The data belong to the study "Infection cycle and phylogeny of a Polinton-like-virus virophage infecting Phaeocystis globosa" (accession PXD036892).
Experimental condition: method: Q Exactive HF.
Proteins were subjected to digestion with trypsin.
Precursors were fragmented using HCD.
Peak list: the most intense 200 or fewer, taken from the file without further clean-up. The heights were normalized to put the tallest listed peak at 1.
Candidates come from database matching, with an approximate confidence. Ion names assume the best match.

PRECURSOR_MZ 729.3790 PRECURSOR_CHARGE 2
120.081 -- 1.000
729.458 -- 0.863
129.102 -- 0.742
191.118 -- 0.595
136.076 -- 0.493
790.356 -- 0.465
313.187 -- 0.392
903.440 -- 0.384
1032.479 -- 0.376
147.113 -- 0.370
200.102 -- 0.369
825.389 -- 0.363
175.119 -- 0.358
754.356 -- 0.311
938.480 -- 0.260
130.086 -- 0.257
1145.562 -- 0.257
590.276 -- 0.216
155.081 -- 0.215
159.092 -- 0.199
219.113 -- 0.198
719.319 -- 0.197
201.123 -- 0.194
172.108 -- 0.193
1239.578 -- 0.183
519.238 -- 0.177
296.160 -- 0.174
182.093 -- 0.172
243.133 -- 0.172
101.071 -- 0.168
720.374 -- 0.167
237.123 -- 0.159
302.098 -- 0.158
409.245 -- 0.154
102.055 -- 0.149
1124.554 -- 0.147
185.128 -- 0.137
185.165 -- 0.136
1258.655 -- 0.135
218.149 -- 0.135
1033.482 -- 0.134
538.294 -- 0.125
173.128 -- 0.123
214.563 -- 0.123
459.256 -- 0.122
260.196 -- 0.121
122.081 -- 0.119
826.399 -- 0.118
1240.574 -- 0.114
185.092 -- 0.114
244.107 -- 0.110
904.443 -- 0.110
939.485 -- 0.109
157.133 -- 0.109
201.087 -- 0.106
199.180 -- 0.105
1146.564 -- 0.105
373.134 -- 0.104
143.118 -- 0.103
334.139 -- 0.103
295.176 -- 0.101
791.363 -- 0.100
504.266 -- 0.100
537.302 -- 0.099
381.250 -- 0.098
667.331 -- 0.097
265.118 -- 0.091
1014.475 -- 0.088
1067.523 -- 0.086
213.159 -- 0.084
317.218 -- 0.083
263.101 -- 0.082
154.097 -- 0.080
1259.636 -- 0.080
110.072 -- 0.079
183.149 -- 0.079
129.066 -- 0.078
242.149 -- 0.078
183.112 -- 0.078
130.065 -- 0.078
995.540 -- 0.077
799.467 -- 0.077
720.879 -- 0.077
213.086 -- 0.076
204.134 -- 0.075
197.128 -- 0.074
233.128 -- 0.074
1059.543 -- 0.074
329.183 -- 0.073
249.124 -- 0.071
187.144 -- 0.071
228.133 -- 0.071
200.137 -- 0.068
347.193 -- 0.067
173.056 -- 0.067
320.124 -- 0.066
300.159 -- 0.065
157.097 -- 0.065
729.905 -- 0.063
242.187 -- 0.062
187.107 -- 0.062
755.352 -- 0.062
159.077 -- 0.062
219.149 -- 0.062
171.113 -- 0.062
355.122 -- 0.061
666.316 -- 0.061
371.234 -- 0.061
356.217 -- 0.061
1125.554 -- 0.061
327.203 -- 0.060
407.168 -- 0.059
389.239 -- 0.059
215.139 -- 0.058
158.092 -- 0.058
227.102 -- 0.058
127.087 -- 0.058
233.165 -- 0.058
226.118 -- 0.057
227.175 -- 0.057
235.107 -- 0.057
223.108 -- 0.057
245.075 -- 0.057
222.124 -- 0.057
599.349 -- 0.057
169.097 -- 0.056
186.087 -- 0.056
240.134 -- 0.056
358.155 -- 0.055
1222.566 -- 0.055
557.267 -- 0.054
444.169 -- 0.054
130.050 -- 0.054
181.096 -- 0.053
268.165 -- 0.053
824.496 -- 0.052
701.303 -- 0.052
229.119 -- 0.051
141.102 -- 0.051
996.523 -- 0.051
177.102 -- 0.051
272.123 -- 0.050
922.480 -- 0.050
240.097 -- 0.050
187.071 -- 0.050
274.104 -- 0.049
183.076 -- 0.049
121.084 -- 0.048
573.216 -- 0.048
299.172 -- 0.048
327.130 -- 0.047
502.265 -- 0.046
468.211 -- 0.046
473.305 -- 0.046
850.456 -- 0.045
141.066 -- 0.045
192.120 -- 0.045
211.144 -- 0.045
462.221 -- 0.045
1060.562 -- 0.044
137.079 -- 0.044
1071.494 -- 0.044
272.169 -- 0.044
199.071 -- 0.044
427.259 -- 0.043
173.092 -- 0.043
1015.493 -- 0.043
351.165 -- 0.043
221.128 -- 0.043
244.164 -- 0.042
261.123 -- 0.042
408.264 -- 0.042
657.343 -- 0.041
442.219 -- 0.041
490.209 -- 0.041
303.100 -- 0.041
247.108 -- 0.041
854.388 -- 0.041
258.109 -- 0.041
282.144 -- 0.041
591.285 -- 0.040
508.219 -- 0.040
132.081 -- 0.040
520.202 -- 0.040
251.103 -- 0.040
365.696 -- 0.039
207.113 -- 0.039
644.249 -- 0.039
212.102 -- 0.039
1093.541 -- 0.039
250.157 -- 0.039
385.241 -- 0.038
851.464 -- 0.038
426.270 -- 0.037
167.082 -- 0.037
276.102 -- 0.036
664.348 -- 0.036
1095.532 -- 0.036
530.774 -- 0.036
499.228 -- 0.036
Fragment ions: nothing assigned
Call: none found